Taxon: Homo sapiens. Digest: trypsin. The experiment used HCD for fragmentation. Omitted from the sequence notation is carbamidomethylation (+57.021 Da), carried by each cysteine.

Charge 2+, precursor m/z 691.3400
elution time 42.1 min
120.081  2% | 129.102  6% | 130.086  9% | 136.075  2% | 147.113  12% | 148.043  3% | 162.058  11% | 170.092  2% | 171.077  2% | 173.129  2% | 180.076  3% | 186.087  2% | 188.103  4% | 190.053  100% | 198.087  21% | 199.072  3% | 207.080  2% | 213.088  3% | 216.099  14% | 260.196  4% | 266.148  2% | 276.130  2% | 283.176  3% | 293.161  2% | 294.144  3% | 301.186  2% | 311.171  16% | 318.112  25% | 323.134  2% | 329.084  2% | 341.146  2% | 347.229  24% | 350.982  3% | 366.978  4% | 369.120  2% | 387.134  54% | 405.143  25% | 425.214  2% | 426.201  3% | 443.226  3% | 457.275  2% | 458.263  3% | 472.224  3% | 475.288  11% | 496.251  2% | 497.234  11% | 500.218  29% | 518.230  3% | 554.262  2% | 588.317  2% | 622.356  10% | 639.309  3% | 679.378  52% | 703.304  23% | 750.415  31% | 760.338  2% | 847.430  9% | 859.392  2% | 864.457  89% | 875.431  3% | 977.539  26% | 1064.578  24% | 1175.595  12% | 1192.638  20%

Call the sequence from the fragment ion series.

The precursor at m/z 691.3400 with charge 2+ has a neutral mass of 1380.665 Da.

The y-ion series, read from the C-terminus, with a start of 19.018 (water plus a proton):
y1 147.113: +128.095 = K
y2 260.196: +113.083 = L/I
y3 347.229: +87.033 = S
y4 475.288: +128.059 = Q
y5 622.356: +147.068 = F
y6 679.378: +57.022 = G
y7 750.415: +71.037 = A
y8 864.457: +114.042 = N
y9 977.539: +113.082 = L/I
y10 1064.578: +87.039 = S
y11 1192.638: +128.060 = Q
The last y ion falls 189.03 short of MH+, which corresponds to M(+15.99) with the terminal +42.01

b series, N-terminal residue first, counted from a proton (1.007):
b1 190.053: +189.046 = M(+15.99) with the terminal +42.01
b2 318.112: +128.059 = Q
b3 405.143: +87.031 = S
b4 518.230: +113.087 = L/I
b6 703.304: +185.074 = a gap (could be A + N, or G + Q, in either order)

The sequence assigned to this spectrum is (+42.01)-M(+15.99)QSINAGFQSLK, and its computed mass is 1380.671 Da. Caveat: nothing in these steps tells L from I.

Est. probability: 99%
Marked peaks:
- 190.053: b1
- 864.457: y8
- 387.134: b3-H2O
- 679.378: y6
- 750.415: y7
- 500.218: b4-H2O
- 977.539: y9
- 405.143: b3
- 318.112: b2
- 1064.578: y10
- 347.229: y3
- 703.304: b6
- 198.087: internal QS-H2O
- 1192.638: y11
- 216.099: internal QS
- 147.113: y1
- 475.288: y4
- 162.058: a1
- 622.356: y5
- 130.086: y1-NH3
- 847.430: y8-NH3
- 129.102: y1-H2O
- 260.196: y2
- 188.103: internal QS-CO
- 518.230: b4
- 443.226: internal QSIN
- 458.263: y4-NH3
- 639.309: b6-CH4SO
- 457.275: y4-H2O
- 120.081: Imm-F
- 186.087: internal NA
- 341.146: b3-CH4SO